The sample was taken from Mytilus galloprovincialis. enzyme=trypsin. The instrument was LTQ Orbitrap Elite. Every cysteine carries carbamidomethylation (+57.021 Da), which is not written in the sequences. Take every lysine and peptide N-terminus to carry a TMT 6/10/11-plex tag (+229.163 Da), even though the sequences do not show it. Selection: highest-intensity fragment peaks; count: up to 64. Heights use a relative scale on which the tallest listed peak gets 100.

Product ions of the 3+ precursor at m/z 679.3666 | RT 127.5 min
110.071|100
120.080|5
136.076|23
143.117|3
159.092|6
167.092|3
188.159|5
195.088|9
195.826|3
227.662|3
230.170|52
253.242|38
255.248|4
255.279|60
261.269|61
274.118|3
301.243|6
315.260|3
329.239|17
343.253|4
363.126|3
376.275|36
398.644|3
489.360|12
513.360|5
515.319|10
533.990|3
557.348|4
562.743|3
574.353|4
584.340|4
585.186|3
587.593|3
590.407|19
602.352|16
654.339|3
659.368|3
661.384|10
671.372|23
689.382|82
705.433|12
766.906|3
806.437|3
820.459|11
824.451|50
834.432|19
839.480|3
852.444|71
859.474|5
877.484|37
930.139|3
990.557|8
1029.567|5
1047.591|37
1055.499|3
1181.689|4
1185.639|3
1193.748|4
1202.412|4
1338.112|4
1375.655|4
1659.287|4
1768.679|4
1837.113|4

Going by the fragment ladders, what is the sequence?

With m/z 679.3666 and charge 3+, the precursor has a neutral mass of 2035.078 Da.

The y series is read from the C-terminus and starts from water plus a proton (19.018):
y1 376.275: +357.257 = K(+229.16)
y2 489.360: +113.085 = L/I
y3 590.407: +101.047 = T
y4 705.433: +115.026 = D
y5 820.459: +115.026 = D
y6 877.484: +57.025 = G
y7 990.557: +113.073 = L/I
y8 1047.591: +57.034 = G
What remains between the final y ion and the whole peptide (MH+)? 988.49 = an open gap

Here is the b series, read from the N-terminus and starting from a proton (1.007):
b1 329.239: +328.232 = V with the terminal +229.16
b2 515.319: +186.080 = W
b3 602.352: +87.033 = S
b4 689.382: +87.030 = S
b5 852.444: +163.062 = Y

From b 852.444, y 1047.591 and the neutral mass: 137.06 = H

matched_peptide = VWSSYHGLGDDTLK; calculated_mass = 2035.078 Da. Note that the steps do not separate L from I.

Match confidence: 0.99
Explained peaks:
376.275  y1
489.360  y2
590.407  y3
705.433  y4
820.459  y5
877.484  y6
990.557  y7
1047.591  y8
329.239  b1
515.319  b2
602.352  b3
689.382  b4
852.444  b5
859.474  y6-18
584.340  b3-18
671.372  b4-18
834.432  b5-18
301.243  a1
574.353  a3
661.384  a4
824.451  a5
167.092  int. HG-28
195.088  int. HG
274.118  int. WS
110.071  Imm-H
136.076  Imm-Y
159.092  Imm-W
230.170  tag ion